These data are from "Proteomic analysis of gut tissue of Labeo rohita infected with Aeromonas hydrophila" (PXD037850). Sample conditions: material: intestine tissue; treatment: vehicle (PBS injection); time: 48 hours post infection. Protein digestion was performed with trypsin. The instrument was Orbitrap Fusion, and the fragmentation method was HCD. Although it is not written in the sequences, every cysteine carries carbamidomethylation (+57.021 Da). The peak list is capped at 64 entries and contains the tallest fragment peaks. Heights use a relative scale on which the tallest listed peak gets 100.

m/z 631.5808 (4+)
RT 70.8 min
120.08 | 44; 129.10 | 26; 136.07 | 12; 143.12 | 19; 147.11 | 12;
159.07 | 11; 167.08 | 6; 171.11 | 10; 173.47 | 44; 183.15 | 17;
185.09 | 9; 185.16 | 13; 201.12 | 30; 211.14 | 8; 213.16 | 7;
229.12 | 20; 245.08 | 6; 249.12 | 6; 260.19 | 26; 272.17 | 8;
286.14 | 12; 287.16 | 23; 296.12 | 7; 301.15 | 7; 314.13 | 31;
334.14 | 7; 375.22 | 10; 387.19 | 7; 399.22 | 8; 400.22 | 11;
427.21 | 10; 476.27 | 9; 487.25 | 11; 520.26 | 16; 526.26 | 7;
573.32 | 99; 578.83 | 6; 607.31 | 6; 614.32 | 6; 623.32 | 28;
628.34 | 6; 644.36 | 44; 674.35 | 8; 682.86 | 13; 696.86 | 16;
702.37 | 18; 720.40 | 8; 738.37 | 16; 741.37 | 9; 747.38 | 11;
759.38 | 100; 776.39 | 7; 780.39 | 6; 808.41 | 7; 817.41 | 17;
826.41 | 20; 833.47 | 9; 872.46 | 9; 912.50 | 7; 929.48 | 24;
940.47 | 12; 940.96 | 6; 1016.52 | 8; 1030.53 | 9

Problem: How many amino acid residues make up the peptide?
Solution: It contains 24 residues.

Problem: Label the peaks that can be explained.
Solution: 147.11 y1 | 260.19 y2 | 375.22 y3 | 476.27 y4 | 573.32 y5 | 287.16 y5 2+ | 644.36 y6 | 759.38 y7 | 872.46 y8 | 929.48 y9 | 1030.53 y10 | 301.15 b3 | 400.22 b4 | 487.25 b5 | 702.37 b7 | 623.32 b12 2+ | 696.86 b13 2+ | 747.38 b14 2+ | 826.41 b16 2+ | 940.47 b18 2+ | 129.10 y1-H2O | 741.37 y7-H2O | 614.32 b12-H2O 2+ | 738.37 b14-H2O 2+ | 817.41 b16-H2O 2+ | 143.12 int(GL-CO) | 159.07 int(TG) | 171.11 int(GL) | 183.15 int(PI-CO) | 201.12 int(LD-CO) | 211.14 int(PI) | 229.12 int(LD) | 249.12 int(FT) | 286.14 int(GLD) | 296.12 int(PTD-H2O) | 314.13 int(PTD) | 334.14 int(FEG) | 387.19 int(TGLD) | 427.21 int(PTDL) | 120.08 immonium F

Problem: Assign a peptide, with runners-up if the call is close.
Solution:
1. KGDVSSKPIFEGFTTGLDAPTDLK (prob. 0.99)

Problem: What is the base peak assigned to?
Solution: The annotation at m/z 759.38 is y7, which stands for the last 7 residues (DAPTDLK), charge 1+.

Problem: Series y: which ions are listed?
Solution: y1, y2, y3, y4, y5, y6, y7, y8, y9 and y10.